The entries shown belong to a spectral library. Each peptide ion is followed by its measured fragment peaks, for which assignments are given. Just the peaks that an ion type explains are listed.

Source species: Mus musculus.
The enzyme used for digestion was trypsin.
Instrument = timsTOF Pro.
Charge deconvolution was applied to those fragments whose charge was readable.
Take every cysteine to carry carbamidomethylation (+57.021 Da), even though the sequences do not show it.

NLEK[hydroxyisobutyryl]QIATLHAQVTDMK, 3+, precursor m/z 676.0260
228.136:1 [b2]
278.152:2 [y2]
357.173:2 [b3]
465.228:2 [y8^2+]
557.304:1 [y14^3+]
572.305:3 [y10^2+]
699.364:2 [b5]
719.377:2 [y13-18^2+]
719.869:4 [y13-17^2+]
766.938:3 [b13^2+]
792.388:2 [y7]
865.962:2 [b15-18^2+]
929.447:1 [y8]
1125.578:7 [y10-18]
1143.587:1 [y10]
1214.626:8 [y11]
1455.747:11 [y13]
1669.892:19 [y14]
1798.938:41 [y15]
1912.015:7 [y16]
2026.065:100 [parent]
Certainty: 90%

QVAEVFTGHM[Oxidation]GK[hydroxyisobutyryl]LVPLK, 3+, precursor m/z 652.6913
228.131:1 [b2]
357.245:2 [y3]
411.186:5 [b4-17]
510.254:5 [b5-17]
715.395:11 [y12^2+]
791.409:2 [b14-18^2+]
800.414:2 [b14^2+]
814.418:1 [b8-18]
840.556:3 [y7]
1181.663:3 [y10]
1282.717:6 [y11]
1528.849:20 [y13]
1657.892:2 [y14]
1728.934:33 [y15]
1956.060:100 [parent]
Certainty: 90%